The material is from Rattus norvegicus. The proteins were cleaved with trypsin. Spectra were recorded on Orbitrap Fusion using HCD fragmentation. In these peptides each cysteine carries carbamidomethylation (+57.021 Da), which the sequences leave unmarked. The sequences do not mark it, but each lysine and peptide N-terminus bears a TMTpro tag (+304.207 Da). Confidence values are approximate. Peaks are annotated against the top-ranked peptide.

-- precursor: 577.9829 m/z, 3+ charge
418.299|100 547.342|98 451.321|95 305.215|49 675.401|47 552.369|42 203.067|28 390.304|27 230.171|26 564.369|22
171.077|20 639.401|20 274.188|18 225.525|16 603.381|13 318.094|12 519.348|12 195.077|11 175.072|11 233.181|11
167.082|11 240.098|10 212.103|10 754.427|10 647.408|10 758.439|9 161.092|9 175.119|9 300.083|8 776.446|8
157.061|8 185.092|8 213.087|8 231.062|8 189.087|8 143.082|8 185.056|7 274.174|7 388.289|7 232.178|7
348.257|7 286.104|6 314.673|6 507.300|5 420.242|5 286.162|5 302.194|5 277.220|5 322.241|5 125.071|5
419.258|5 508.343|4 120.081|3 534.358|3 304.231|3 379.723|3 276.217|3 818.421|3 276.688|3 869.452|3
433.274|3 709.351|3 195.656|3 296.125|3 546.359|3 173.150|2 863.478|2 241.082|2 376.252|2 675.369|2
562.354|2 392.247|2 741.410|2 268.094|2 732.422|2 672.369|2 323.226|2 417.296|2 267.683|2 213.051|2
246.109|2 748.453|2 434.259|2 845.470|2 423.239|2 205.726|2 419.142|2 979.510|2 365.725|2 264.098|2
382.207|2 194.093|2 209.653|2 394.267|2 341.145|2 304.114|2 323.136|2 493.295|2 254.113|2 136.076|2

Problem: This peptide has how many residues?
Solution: 10 amino acid residues.

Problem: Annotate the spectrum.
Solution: 451.321: y1 +K, 552.369: y2 +T, 276.688: y2^2, 639.401: y3 +S, 754.427: y4 +D, 869.452: y5 +D, 418.299: b1 +L, 547.342: b2 +E, 675.401: b3 +Q, 776.446: b4 +T, 863.478: b5 +S, 534.358: y2-H2O, 267.683: y2-H2O^2, 758.439: b4-H2O, 845.470: b5-H2O, 390.304: a1, 519.348: a2, 647.408: a3, 748.453: a4, 161.092: int. TS-CO, 171.077: int. TS-H2O, 175.072: int. SD-CO, 185.056: int. SD-H2O, 189.087: int. TS, 203.067: int. SD, 231.062: int. DD, 286.104: int. TSD-H2O, 300.083: int. SDD-H2O, 304.114: int. TSD, 318.094: int. SDD, 419.142: int. TSDD, 305.215: whole tag

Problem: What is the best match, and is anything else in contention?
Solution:
* LEQTSDDSTK, 99%

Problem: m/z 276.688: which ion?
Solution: For m/z 276.688, the assignment is y2^2: the last 2 residues (TK), charge 2+.

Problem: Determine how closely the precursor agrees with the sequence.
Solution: The calculated m/z is 577.9801, so the error is +4.9 ppm.

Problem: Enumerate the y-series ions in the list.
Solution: y1, y2, y3, y4 and y5.